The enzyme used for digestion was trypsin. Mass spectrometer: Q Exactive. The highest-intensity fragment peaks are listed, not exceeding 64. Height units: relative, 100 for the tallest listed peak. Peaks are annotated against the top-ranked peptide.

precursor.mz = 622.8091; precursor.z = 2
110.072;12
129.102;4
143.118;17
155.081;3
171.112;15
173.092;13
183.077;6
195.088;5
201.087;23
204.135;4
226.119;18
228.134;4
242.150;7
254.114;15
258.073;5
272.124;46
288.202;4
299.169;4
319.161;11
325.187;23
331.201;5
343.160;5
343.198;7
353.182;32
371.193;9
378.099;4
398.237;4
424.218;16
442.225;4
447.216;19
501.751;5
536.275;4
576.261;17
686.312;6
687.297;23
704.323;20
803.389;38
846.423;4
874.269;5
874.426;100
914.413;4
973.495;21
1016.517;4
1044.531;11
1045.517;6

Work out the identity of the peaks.
y2: 204.135
y3: 319.161
y5: 447.216
y6: 576.261
y7: 704.323
y8: 803.389
y9: 874.426
y10: 973.495
y11: 1044.531
b2: 201.087
b3: 272.124
b4: 371.193
b5: 442.225
y1-H2O: 129.102
y7-H2O: 686.312
y7-NH3: 687.297
b2-H2O: 183.077
b3-H2O: 254.114
b4-H2O: 353.182
b5-H2O: 424.218
a2: 173.092
a4: 343.198
internal-AV-CO: 143.118
internal-AV: 171.112
internal-VQ: 228.134
internal-AAV: 242.150
internal-AVQ: 299.169
internal-VAVQ: 398.237

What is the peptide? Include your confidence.
EAAVAVQEGAN[Deamidated]GK - 0.99